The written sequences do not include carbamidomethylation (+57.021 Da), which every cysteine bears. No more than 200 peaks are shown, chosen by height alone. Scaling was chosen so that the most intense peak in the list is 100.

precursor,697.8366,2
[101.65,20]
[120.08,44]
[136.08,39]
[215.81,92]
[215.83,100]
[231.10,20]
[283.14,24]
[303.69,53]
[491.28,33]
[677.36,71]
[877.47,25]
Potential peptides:
1. EEMQTVWSSGIK (prob. 90%)
Modified residues: none; Intensity explained: 29%; Bonds covered: 3 of 11; Species: Streptococcus mutans; Observed mass: 1393.659 Da; Stretches of unproven order: E1-Q4, T5-V6, S8-K12
Marked peaks: 231.10 -> a2, 491.28 -> y5, 677.36 -> y6, 877.47 -> y8

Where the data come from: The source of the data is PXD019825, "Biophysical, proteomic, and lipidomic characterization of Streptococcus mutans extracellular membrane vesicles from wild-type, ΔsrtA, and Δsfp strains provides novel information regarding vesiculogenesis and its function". The sample material stems from Streptococcus mutans serotype C. Experimental condition: material: cytoplasmic membrane; medium: Terleckyj defined medium; genotype: sfp deletion. Peptides were generated by digestion with trypsin. The mass spectrometer was Q Exactive HF.